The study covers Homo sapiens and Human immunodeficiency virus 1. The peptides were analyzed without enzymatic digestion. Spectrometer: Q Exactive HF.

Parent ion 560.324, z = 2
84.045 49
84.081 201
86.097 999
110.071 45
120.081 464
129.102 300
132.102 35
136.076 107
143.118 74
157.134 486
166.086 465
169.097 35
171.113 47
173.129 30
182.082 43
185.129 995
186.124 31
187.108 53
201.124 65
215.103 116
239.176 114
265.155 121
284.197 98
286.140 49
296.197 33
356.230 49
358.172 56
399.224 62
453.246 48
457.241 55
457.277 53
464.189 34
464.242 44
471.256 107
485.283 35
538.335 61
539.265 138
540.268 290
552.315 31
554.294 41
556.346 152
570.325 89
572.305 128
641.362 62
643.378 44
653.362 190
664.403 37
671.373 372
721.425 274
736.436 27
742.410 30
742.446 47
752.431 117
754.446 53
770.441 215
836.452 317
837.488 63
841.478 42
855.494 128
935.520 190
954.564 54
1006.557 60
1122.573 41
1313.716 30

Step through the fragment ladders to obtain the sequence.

The precursor, m/z 560.324 with charge state 2+, has neutral mass 1118.633 Da.

From the C-terminus, the y series, with water plus one proton (19.018) as its origin:
y1 166.086: +147.068 = F
y2 265.155: +99.069 = V
y 664.403: +399.248 = an open gap
y 721.425: +57.022 = G
y 836.452: +115.027 = D
y 935.520: +99.068 = V
y 1006.557: +71.037 = A
Remaining mass between the last y ion and MH+: 113.08 = L/I

b series, read from the N-terminus, starting from a proton (1.007):
b2 185.129: +184.122 = perhaps A + L/I (order unknown)
b3 284.197: +99.068 = V
b4 399.224: +115.027 = D
b 641.362: +242.138 = perhaps E + L/I, or K + N (order unknown)
b 754.446: +113.084 = L/I
b 855.494: +101.048 = T
b 954.564: +99.070 = V
Spacing between the final b ion and MH+ minus water: 147.07 = F

b 641.362 plus y 664.403 differs from the neutral mass plus two protons by 185.12 = perhaps G + K (order unknown)

The steps fix LAVDG<gap 185.12>LTVF, where a mass stands for residues that they leave open. Any L could be I.

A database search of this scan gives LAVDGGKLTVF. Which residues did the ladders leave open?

185.12 = GK (calculated 185.116)
Its calculated mass is 1118.634 Da, and the precursor gives 1118.633.

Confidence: near certain
Ion assignments: {"84.081": "imm. K-NH3", "86.097": "imm. L/I", "120.081": "imm. F", "143.118": "int AV-CO", "157.134": "a2+", "166.086": "y1+", "171.113": "int AV", "173.129": "int TV-CO", "185.129": "b2+", "186.124": "int GK", "187.108": "int VD-CO", "201.124": "int TV", "215.103": "int VD", "265.155": "y2+", "284.197": "b3+", "286.140": "int AVD", "356.230": "int GGKL", "358.172": "int DGGK", "399.224": "b4+", "641.362": "b7+", "664.403": "y6+", "721.425": "y7+", "736.436": "b8-H2O+", "754.446": "b8+", "836.452": "y8+", "837.488": "b9-H2O+", "855.494": "b9+", "935.520": "y9+", "954.564": "b10+", "1006.557": "y10+"}